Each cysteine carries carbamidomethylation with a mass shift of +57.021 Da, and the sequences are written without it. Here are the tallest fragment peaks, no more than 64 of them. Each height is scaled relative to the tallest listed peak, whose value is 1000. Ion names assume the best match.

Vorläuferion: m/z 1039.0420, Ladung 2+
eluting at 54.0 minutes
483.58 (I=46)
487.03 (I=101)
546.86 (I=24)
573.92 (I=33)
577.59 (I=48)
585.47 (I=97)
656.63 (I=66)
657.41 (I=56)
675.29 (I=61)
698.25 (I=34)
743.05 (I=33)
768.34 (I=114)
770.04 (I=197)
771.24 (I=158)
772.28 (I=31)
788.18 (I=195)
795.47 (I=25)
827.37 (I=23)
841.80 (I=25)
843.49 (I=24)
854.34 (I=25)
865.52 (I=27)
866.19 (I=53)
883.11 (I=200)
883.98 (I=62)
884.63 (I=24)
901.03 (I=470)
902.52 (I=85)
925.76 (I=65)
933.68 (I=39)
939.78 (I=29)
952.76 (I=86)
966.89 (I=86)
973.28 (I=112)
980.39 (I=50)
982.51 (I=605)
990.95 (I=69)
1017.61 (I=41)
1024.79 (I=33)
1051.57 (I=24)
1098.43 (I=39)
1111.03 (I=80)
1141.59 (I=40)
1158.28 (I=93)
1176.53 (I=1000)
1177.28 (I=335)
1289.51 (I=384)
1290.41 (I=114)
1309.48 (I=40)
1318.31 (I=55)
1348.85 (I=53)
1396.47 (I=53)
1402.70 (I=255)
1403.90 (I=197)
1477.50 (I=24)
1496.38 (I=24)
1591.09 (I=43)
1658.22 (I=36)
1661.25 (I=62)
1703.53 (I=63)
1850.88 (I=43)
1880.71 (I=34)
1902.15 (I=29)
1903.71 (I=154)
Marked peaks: 768.34 = y6; 1176.53 = y10; 1289.51 = y11; 1402.70 = y12; 952.76 = y17 2+; 487.03 = b5; 675.29 = b7; 788.18 = b8; 901.03 = b9; 1309.48 = b13; 1396.47 = b14; 770.04 = b8-H2O; 883.11 = b9-H2O; 883.98 = b9-H2O 13C; 1290.41 = y11 13C
Proposed peptides:
1. TADQAGMIIPVVISVYEDR 0.90
PTMs: none; Molecular formula: C91H149N23O30S; Monoisotopic mass: 2076.0561 Da; Bonds covered: 7 of 18; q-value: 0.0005; Protein's organism: Trichococcus patagoniensis; Precursor neutral mass: 2076.069 Da

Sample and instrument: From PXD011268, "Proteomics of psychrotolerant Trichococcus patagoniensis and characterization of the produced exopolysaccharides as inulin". The sample was sourced from Trichococcus patagoniensis. The sample: strain: DSM 18806T; material: cells; treatment: growth at 30 °C; extract: French press lysate, in-gel tryptic digest; fraction: gel slice d. Protein cleavage by trypsin. Which instrument and fragmentation? LTQ Orbitrap and CID. Fragment m/z values are accurate only to about 0.5.